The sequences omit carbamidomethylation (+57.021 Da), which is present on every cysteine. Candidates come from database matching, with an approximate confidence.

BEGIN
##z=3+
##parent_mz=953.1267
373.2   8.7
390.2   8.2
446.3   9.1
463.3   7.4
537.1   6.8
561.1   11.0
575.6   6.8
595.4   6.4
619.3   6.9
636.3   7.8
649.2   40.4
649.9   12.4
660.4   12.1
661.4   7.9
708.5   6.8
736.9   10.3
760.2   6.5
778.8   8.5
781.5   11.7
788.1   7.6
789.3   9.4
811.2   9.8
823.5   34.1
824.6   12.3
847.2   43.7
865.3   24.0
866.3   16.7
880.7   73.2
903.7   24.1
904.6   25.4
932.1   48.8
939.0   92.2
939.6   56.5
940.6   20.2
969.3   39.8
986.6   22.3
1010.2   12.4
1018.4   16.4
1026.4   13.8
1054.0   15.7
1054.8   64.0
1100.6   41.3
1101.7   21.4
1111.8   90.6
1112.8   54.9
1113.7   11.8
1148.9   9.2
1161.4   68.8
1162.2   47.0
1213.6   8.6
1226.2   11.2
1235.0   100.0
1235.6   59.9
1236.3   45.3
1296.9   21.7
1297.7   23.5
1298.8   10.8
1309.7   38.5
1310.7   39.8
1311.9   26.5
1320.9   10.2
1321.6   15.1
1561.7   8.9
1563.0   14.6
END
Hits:
1) (carb)-SMKFVDGLMIHSGDPVNYYVDTAVR, 65%
2) SMK(carb)FVDGLMIHSGDPVNYYVDTAVR, 20%
These differ only in where the modification sits.
Measured neutral mass: 2856.358 Da
What each peak is (top candidate):
- 373.2: b3-NH3
- 390.2: b3
- 446.3: y4
- 537.1: b4
- 561.1: y5
- 619.3: b5-NH3
- 636.3: b5
- 649.2: y11++
- 660.4: y6
- 778.8: y14++
- 781.5: b14++
- 823.5: y7
- 824.6: y7 M+1
- 847.2: y15++
- 903.7: y16++
- 969.3: y17++
- 986.6: y8
- 1018.4: b18++
- 1054.0: y19++
- 1100.6: y9
- 1101.7: y9 M+1
- 1111.8: y20++
- 1161.4: y21++
- 1235.0: y22++
- 1296.9: y11
- 1561.7: b14

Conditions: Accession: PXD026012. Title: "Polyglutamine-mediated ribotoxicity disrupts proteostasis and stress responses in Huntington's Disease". The study's record names Homo sapiens and Mus musculus. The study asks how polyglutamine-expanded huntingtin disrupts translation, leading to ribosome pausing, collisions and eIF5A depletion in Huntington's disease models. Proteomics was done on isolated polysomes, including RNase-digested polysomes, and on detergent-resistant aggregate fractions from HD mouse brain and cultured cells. Recorded for this sample: method: CID, ion trap MS/MS peak list (MaxQuant). Protease for the digest: trypsin. Fragments were measured at unit resolution, so match them within 0.5 m/z.